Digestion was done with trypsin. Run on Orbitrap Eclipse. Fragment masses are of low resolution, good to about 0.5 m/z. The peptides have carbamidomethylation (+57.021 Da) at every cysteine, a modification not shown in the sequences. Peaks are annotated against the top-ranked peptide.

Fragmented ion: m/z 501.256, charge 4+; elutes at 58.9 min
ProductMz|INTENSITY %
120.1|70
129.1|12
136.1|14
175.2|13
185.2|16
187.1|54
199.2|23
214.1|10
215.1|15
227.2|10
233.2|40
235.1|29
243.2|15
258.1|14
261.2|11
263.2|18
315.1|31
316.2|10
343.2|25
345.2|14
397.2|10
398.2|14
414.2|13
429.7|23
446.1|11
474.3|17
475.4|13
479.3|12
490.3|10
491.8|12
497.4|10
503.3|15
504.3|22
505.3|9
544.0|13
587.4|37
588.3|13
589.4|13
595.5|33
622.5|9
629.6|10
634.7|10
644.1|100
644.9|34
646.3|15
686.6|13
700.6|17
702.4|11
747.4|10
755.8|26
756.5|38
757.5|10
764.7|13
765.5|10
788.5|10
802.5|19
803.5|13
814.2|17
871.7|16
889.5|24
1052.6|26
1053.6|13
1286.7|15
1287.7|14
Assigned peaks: 175.2 -> y1 +R; 503.3 -> y4 +EKA; 802.5 -> y7 +PSD; 889.5 -> y8 +S; 1052.6 -> y9 +Y; 595.5 -> y10++ +H; 1286.7 -> y11 +P; 644.1 -> y11++; 700.6 -> y12++ +L; 764.7 -> y13++ +Q; 814.2 -> y14++ +V; 871.7 -> y15++ +D; 261.2 -> b2 +IF; 243.2 -> b2-H2O; 233.2 -> a2; 120.1 -> imm. F; 136.1 -> imm. Y; 1053.6 -> y9 iso1; 1287.7 -> y11 iso1
Peptide: IFDVQLPHYSPSDEKAR
Assignment confidence: 99%
Modifications: none; Matched intensity: 39%; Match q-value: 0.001; Precursor neutral mass: 2000.995 Da; Order not shown by the fragments: I1-F2, P11-D13, E14-A16